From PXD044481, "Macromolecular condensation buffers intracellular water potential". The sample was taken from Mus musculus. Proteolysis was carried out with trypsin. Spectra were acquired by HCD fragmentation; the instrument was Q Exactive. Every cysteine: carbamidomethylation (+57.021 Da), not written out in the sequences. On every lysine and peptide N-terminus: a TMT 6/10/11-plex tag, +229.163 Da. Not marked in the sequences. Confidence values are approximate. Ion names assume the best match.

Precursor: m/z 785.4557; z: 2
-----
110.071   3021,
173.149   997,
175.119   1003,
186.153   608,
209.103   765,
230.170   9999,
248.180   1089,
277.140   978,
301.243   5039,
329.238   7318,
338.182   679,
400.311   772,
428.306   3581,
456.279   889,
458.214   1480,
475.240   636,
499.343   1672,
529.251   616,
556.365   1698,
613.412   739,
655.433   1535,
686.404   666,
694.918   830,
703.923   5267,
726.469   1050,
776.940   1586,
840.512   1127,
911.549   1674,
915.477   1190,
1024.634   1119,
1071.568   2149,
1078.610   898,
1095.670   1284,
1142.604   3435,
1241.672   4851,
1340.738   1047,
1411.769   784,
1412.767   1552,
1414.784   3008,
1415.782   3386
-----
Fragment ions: 338.182 is y2+ +RY; 475.240 is y3+ +H; 915.477 is y8+; 1071.568 is y10+ +GV; 1142.604 is y11+ +A; 1241.672 is y12+ +V; 329.238 is b1+ +V; 428.306 is b2+ +V; 499.343 is b3+ +A; 556.365 is b4+ +G; 655.433 is b5+ +V; 726.469 is b6+ +A; 840.512 is b7+ +N; 911.549 is b8+ +A; 1024.634 is b9+ +L; 1095.670 is b10+ +A; 694.918 is b12++ +HR; 458.214 is y3-NH3+; 529.251 is y4-NH3+; 686.404 is b12-NH3++; 301.243 is a1+; 400.311 is a2+; 776.940 is parent-NH3++; 209.103 is int. AH; 110.071 is immonium H; 230.170 is whole tag
Best hit: VVAGVANALAHRY (99%)
Modifications: only the fixed ones
Calculated monoisotopic mass: 1568.8990 Da
Share of listed intensity explained: 73%
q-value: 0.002
Taxon: Bos taurus
Precursor neutral mass: 1568.897 Da
Cleavage: one end was not made by the enzyme
Order not shown by the fragments: none